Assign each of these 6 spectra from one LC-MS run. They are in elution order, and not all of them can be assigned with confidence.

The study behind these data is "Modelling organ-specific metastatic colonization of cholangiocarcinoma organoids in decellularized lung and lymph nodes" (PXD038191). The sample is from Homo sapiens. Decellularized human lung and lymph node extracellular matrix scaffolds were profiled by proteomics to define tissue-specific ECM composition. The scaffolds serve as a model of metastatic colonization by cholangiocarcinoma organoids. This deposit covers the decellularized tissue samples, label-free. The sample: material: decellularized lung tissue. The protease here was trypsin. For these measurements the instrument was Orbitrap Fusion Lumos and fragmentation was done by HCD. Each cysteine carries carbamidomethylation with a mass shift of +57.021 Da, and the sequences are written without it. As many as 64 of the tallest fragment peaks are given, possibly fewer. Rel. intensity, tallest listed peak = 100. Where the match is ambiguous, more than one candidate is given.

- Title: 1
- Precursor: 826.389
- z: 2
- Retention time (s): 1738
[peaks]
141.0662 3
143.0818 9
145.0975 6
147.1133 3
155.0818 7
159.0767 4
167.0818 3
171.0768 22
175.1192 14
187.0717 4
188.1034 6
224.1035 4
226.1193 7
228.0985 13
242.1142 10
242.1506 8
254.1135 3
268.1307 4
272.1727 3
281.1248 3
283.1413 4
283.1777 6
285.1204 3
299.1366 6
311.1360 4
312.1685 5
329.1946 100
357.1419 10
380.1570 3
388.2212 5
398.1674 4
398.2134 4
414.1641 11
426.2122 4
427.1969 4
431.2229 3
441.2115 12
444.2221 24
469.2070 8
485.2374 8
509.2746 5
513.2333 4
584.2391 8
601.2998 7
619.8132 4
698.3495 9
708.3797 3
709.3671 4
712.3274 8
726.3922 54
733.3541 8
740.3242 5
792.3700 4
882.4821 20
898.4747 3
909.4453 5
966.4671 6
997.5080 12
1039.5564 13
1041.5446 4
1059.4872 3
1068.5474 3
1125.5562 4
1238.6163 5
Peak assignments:
175.1192 → y1+ +R
272.1727 → y2+ +P
329.1946 → y3+ +G
444.2221 → y4+ +D
726.3922 → y7+ +PGK
882.4821 → y9+ +GV
997.5080 → y10+ +D
1068.5474 → y11+ +A
1238.6163 → y13+ +P(ox)G
619.8132 → y13++
733.3541 → y16++ +P(ox)GG
187.0717 → b2+ +GE
357.1419 → b4+ +P(ox)G
414.1641 → b5+ +G
584.2391 → b7+ +P(ox)G
312.1685 → y3-NH3+
426.2122 → y4-H2O+
427.1969 → y4-NH3+
708.3797 → y7-H2O+
709.3671 → y7-NH3+
159.0767 → a2+
143.0818 → P(ox)G-CO internal
155.0818 → PG internal
171.0768 → P(ox)G internal
228.0985 → P(ox)GG internal
242.1142 → P(ox)GA internal
283.1777 → PGK internal
285.1204 → GGP(ox)G internal
299.1366 → GP(ox)GA internal
398.1674 → P(ox)GGP(ox)G internal
469.2070 → P(ox)GGP(ox)GA internal
513.2333 → P(ox)GADGV internal
Shortlist: {"GEP(ox)GGP(ox)GADGVPGKDGPR": "75%"}

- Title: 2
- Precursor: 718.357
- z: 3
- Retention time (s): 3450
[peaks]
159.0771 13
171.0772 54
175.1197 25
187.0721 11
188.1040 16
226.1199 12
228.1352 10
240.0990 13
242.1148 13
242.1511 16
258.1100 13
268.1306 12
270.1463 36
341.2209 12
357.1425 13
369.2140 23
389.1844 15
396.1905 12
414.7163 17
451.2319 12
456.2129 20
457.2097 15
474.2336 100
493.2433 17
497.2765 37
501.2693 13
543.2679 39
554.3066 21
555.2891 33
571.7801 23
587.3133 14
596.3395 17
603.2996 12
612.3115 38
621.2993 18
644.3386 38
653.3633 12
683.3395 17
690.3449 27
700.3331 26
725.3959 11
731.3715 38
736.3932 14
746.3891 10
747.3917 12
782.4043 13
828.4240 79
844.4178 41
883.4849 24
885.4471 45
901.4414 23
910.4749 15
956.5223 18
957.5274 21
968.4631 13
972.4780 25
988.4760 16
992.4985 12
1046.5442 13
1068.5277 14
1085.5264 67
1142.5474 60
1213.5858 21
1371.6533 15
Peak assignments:
175.1197 → y1+ +R
474.2336 → y4+ +P(ox)GE
587.3133 → y5+ +L
644.3386 → y6+ +G
731.3715 → y7+ +S
828.4240 → y8+ +P
414.7163 → y8++
885.4471 → y9+ +G
972.4780 → y10+ +S
1085.5264 → y11+ +P(ox)
543.2679 → y11++
1142.5474 → y12+ +G
571.7801 → y12++
1213.5858 → y13+ +A
1371.6533 → y15+ +GT
187.0721 → b2+ +GE
357.1425 → b4+ +P(ox)G
456.2129 → b5+ +V
683.3395 → b8+ +VGA
782.4043 → b9+ +V
1068.5277 → b13+
457.2097 → y4-NH3+
159.0771 → a2+
171.0772 → P(ox)G internal
228.1352 → VGA internal
240.0990 → GP(ox)S-H2O internal
242.1148 → AGP(ox) internal
258.1100 → GP(ox)S internal
270.1463 → P(ox)GV internal
369.2140 → P(ox)GVV internal
497.2765 → P(ox)GVVGA internal
Shortlist: {"GEP(ox)GVVGAVGTAGP(ox)SGPSGLP(ox)GER": "65%", "GEP(ox)GVVGAVGTAGPSGP(ox)SGLP(ox)GER": "5%"}
Localization is not certain.

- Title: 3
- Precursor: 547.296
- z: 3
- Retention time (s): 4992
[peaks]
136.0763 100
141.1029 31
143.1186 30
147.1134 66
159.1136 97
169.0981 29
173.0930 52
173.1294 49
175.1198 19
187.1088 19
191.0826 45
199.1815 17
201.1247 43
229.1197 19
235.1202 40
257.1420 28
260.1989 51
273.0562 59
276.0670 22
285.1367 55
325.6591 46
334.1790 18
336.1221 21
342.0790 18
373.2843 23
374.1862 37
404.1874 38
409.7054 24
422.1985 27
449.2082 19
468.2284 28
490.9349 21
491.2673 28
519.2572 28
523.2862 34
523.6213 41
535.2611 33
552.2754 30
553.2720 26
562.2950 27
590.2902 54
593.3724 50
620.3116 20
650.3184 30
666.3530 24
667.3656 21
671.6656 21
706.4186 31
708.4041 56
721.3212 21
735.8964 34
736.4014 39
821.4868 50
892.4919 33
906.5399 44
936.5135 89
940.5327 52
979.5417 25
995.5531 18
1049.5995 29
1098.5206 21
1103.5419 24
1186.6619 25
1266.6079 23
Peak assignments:
147.1134 → y1+ +K
260.1989 → y2+ +L
373.2843 → y3+ +L
593.3724 → y5+ +GY
708.4041 → y6+ +D
821.4868 → y7+ +L
936.5135 → y8+ +D
1049.5995 → y9+ +I
1186.6619 → y10+ +H
667.3656 → y11++ +F
735.8964 → y12++ +H
490.9349 → y12+++
523.2862 → y13+++ +P
169.0981 → b2+ +AP
590.2902 → b5+ +HFH
409.7054 → b7++ +ID
1103.5419 → b10+ +LDG
552.2754 → b10++
1266.6079 → b11+ +Y
141.1029 → a2+
562.2950 → a5+
334.1790 → GYL internal
336.1221 → DGY internal
422.1985 → HFH internal
449.2082 → LDGY internal
136.0763 → Y immonium
491.2673 → y12+++ isotope
523.6213 → y13+++ isotope
736.4014 → y12++ isotope
Shortlist: {"APHFHIDLDGYLLK picked at isotope +1": "99%"}
Mods: none | Bonds covered: 13 of 13

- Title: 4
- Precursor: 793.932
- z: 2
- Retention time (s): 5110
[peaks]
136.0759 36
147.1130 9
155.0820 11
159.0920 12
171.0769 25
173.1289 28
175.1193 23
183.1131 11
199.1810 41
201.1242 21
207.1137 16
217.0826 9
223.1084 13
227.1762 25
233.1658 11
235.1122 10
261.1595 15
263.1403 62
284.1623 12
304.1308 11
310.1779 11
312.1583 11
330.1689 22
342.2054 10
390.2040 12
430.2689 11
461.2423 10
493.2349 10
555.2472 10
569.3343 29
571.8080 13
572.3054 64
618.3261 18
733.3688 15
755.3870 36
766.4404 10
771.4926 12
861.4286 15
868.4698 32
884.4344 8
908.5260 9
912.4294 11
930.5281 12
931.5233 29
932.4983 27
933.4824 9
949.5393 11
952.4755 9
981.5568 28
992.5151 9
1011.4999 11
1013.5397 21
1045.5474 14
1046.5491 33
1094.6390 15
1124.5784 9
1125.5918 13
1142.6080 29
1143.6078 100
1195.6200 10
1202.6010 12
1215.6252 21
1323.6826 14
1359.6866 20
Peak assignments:
175.1193 → y1+ +R
618.3261 → y5+
755.3870 → y6+ +H
868.4698 → y7+ +L
981.5568 → y8+ +L
1094.6390 → y9+ +L
201.1242 → b2+ +SL
330.1689 → b3+ +E
493.2349 → b4+ +Y
183.1131 → b2-H2O+
312.1583 → b3-H2O+
173.1289 → a2+
136.0759 → Y immonium
Shortlist: {"SLEYLLLHSN(deam)QLR": "55%", "SLEYLLLHSNQ(deam)LR": "35%"}
Localization is not certain.

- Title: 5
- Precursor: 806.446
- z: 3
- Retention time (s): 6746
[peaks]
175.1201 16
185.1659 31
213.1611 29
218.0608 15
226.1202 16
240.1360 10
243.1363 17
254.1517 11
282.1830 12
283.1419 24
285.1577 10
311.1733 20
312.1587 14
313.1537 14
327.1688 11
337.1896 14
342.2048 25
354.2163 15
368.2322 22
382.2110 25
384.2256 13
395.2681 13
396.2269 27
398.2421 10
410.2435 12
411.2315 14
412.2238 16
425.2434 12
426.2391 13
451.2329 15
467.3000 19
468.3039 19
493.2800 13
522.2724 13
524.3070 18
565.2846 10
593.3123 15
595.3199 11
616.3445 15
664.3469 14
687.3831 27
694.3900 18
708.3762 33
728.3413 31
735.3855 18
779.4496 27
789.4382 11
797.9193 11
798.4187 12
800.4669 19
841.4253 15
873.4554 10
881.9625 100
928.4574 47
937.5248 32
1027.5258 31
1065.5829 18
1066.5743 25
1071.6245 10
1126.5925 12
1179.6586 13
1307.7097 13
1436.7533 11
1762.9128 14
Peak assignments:
175.1201 → y1+ +R
616.3445 → y6+
687.3831 → y7+ +A
800.4669 → y8+ +L
937.5248 → y9+ +H
1066.5743 → y10+ +Q(deam)
1179.6586 → y11+ +I
1307.7097 → y12+ +Q
1436.7533 → y13+ +E
797.9193 → y15++ +SA
1762.9128 → y17+ +PA
881.9625 → y17++
213.1611 → b2+ +VL
342.2048 → b3+ +E
873.4554 → y17-NH3++
524.3070 → b5-H2O+
185.1659 → a2+
282.1830 → IPA internal
327.1688 → PASA internal
451.2329 → Q(deam)HLA internal
493.2800 → IQ(deam)HL internal
798.4187 → y15++ isotope
Shortlist: {"VLELSIPASAEQIQ(deam)HLAGAIAER": "90%", "VLELSIPASAEQ(deam)IQHLAGAIAER": "5%"}
Localization is not certain.
Mods: deamidation on Q14 | Bonds covered: 13 of 22

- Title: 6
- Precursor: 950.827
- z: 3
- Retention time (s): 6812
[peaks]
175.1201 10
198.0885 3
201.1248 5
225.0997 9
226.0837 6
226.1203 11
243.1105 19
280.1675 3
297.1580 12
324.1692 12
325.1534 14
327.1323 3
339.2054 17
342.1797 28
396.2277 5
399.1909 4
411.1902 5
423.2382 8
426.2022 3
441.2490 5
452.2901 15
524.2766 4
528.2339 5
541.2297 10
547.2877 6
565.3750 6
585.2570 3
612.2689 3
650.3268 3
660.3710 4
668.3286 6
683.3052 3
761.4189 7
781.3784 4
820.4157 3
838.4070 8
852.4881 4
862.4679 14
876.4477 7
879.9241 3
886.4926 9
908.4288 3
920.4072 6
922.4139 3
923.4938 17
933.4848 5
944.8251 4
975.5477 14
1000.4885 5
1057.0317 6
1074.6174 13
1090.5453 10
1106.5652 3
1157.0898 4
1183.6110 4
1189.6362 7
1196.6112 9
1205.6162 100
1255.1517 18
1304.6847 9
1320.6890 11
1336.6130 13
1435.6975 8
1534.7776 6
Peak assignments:
175.1201 → y1+ +R
547.2877 → y5+
660.3710 → y6+ +L
761.4189 → y7+ +T
862.4679 → y8+ +T
975.5477 → y9+ +L
1074.6174 → y10+ +V
1320.6890 → y12+ +MD
1534.7776 → y14+ +VD
879.9241 → y16++ +SD(na)
908.4288 → y17++ +G
1000.4885 → y19++ +AL
1057.0317 → y20++ +L
1106.5652 → y21++ +V
1157.0898 → y22++ +T
1205.6162 → y23++ +P
1255.1517 → y24++ +V
1304.6847 → y25++ +V
243.1105 → b2+ +QN
342.1797 → b3+ +V
441.2490 → b4+ +V
1196.6112 → y23-H2O++
225.0997 → b2-H2O+
226.0837 → b2-NH3+
324.1692 → b3-H2O+
325.1534 → b3-NH3+
423.2382 → b4-H2O+
944.8251 → parent-H2O+++
201.1248 → TV internal
Shortlist: {"QNVVPTVLALGSDVDMDVLTTLSLGDR and a sodium ion in place of a proton (+21.982 Da), position not fixed by the fragments": "90%"}